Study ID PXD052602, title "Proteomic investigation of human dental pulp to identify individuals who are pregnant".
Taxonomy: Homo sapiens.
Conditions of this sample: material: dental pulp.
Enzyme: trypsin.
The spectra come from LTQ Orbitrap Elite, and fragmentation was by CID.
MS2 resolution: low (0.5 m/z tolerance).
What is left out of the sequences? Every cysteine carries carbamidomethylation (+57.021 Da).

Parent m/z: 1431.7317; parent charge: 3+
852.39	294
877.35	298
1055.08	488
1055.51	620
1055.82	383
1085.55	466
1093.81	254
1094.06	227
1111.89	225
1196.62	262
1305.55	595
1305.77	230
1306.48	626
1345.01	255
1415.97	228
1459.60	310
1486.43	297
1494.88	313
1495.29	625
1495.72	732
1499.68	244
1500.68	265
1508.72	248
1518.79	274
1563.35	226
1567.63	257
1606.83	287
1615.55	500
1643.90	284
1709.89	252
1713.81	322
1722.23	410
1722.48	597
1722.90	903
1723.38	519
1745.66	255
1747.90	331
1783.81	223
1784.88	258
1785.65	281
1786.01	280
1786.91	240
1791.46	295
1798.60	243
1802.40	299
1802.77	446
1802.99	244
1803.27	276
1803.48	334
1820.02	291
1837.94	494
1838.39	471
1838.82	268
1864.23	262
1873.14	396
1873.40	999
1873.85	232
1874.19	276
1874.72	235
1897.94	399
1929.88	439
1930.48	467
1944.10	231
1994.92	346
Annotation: 877.35 is y6; 1085.55 is y8 +HA; 1499.68 is y11 +VWE; 1897.94 is y15; 1495.29 is y26^2+; 1722.23 is y30^2+; 1873.40 is y33^2+ +AAC; 1929.88 is y34^2+ +I; 1305.55 is b12; 1643.90 is b15 +PLQ; 1093.81 is b21^2+; 1709.89 is y13-H2O; 1783.81 is b17-H2O; 1196.62 is y20^2+ or y9-H2O; 1500.68 is y11 13C
Best candidate: GHLQIAACPNQDPLQGTTGLIPLLGIDVWEHAYYLQYK, good, 90%
PTMs: only the fixed ones; Calculated mass: 4292.1728 Da; Precursor mass error: +0.1 ppm; Explained intensity: 26%; Backbone bonds with an ion: 10 of 37; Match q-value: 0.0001; Protein: Superoxide dismutase [Mn], mitochondrial (SOD2, P04179); Position in protein: 157-194; Protein's organism: Homo sapiens; Order not fixed by the main ion series: G1-Q4, A6-C8, P9-D12, P13-Q15, G16-I21, P22-L23, L24-D27, V28-E30, H31-A32, Y33-K38